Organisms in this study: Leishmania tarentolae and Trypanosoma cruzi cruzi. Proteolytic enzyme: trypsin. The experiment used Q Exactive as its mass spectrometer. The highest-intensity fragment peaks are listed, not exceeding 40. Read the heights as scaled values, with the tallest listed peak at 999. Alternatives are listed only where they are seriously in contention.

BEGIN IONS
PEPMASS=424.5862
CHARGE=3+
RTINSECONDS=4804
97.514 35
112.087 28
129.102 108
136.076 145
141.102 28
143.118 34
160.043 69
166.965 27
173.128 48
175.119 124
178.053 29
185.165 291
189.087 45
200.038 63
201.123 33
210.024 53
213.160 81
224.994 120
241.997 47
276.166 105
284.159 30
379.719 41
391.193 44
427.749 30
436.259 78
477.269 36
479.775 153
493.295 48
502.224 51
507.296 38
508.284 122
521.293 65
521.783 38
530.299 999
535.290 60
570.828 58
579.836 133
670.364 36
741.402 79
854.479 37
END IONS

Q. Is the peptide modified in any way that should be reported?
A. Modifications to report: none.

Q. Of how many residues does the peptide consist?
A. The peptide has 11 residues.

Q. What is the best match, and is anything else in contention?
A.
- LVTSLANELRR - confident

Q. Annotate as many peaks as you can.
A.
112.087  imm(R-NH3)
173.128  internal VT-CO
175.119  y1
185.165  a2
189.087  internal TS
201.123  internal VT
213.160  b2
379.719  y6^2
427.749  y7-NH3^2
436.259  y7^2
479.775  y8^2
521.293  y9-H2O^2
521.783  y9-NH3^2
530.299  y9^2
570.828  y10-H2O^2
579.836  y10^2
670.364  y5-NH3
741.402  y6-NH3
854.479  y7-NH3

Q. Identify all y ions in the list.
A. y1, y6, y7, y8, y9 and y10.

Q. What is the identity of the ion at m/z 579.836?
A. m/z 579.836 is labelled y10^2, which refers to the last 10 residues (VTSLANELRR), charge 2+.